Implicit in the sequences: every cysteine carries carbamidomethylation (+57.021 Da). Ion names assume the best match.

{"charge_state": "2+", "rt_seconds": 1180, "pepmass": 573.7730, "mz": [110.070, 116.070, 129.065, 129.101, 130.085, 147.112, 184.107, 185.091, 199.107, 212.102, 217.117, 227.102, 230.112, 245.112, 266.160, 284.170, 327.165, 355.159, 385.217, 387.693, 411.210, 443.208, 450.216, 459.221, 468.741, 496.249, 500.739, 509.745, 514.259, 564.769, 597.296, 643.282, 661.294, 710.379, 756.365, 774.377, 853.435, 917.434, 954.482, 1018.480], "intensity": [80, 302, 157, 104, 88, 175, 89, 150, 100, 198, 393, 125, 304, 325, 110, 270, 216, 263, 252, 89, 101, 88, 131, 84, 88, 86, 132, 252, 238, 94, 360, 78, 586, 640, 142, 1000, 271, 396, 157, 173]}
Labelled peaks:
- 147.11: y1 +K
- 284.17: y2 +H
- 385.22: y3 +T
- 514.26: y4 +E
- 661.29: y5 +M(ox)
- 774.38: y6 +L
- 387.69: y6^2+
- 917.43: y7 +E(me)
- 459.22: y7^2+
- 1018.48: y8 +T
- 509.75: y8^2+
- 129.07: b2 +GA
- 230.11: b3 +T
- 129.10: y1-H2O
- 130.09: y1-NH3
- 266.16: y2-H2O
- 496.25: y4-H2O
- 597.30: y5-CH4SO
- 643.28: y5-H2O
- 710.38: y6-CH4SO
- 756.37: y6-H2O
- 853.44: y7-CH4SO
- 450.22: y7-H2O^2+
- 954.48: y8-CH4SO
- 500.74: y8-H2O^2+
- 212.10: b3-H2O
- 355.16: b4-H2O
- 564.77: prec-H2O^2+
- 217.12: internal TE(me)-CO
- 227.10: internal TE(me)-H2O
- 245.11: internal TE(me)
- 110.07: imm H
Top hit: GATE(me)LM(ox)ETHK
Probability: 90%
Alternatives: -
Modifications: methylation on E4 and oxidation on M6
Elemental formula: C47H79N13O18S
Intensity explained: 87%
Bond coverage: 8 of 9
Protein's organism: Flavobacterium johnsoniae

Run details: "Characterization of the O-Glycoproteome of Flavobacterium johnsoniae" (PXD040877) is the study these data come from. Sample from Flavobacterium johnsoniae UW101. The sample: strain: UW101; material: soluble fraction; extract: SDS-PAGE gel bands, trypsin digest. The peptides come from proteins digested with trypsin. MS used: Orbitrap Fusion Lumos.